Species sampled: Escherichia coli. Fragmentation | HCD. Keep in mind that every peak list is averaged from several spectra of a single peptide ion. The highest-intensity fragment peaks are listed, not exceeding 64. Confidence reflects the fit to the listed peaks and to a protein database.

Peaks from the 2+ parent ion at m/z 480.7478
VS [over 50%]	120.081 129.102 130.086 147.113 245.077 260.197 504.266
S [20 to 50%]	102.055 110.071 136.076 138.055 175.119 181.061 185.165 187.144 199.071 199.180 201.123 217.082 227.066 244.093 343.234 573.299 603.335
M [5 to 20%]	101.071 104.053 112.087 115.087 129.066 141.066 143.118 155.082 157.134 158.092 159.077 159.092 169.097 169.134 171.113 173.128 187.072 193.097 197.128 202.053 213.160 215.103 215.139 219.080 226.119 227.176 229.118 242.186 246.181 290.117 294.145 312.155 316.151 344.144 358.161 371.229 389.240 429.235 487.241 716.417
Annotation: 147.113 (y1+ +K), 260.197 (y2+ +I), 389.240 (y3+ +E), 504.266 (y4+ +N[+0.9840]), 603.335 (y5+ +V), 716.417 (y6+ +L), 245.077 (b2+ +ED), 358.161 (b3+ +L), 129.102 (y1-H2O+), 130.086 (y1-NH3+), 242.186 (y2-H2O+), 371.229 (y3-H2O+), 487.241 (y4-NH3+), 227.066 (b2-H2O+), 102.055 (a1+), 217.082 (a2+), 344.144 (VN[+0.9840]E internal)
Candidate: EDLVN[+0.9840]EIK
Assignment confidence: 0.99
PTMs: deamidation on N5
Molecular formula: C41H69N9O17
Matched intensity: 46%
Protein match: ATP-dependent 6-phosphofructokinase isozyme 1 (pfkA, P0A796)
Protein positions: 200-207
Protein's organism: Escherichia coli
Residues whose order the peaks leave open: E1-D2